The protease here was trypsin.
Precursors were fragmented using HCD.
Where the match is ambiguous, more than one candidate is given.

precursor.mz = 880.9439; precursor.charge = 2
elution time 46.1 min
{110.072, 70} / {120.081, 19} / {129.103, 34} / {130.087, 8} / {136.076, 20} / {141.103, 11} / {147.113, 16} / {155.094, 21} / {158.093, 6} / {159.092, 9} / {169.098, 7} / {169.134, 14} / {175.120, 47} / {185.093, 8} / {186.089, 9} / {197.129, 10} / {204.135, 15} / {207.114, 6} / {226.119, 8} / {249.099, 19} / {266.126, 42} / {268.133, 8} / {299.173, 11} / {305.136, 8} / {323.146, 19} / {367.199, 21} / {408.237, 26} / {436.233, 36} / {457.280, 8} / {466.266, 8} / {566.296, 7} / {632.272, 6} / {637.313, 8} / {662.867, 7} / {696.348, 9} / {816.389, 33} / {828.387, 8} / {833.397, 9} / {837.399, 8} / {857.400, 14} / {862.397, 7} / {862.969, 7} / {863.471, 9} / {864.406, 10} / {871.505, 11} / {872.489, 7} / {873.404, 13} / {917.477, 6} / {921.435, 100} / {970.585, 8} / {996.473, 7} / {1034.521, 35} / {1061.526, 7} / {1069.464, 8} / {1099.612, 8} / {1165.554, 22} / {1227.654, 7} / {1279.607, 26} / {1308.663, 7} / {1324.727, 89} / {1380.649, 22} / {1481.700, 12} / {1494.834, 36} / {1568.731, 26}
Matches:
- APGNLNSDGENLLVYGK	very likely, 90%
Theoretical neutral mass: 1759.8741 Da
Explained intensity: 14%
Backbone bonds with an ion: 8 of 16
Observed mass: 1759.873 Da
Residues whose order the peaks leave open: A1-P2, N4-L5, N6-N11
Interpreted peaks: [(147.113, "y1"), (204.135, "y2"), (367.199, "y3"), (466.266, "y4"), (1308.663, "y12"), (169.098, "b2"), (226.119, "b3"), (1069.464, "b11"), (129.103, "y1-H2O"), (130.087, "y1-NH3"), (141.103, "a2"), (136.076, "imm(Y)")]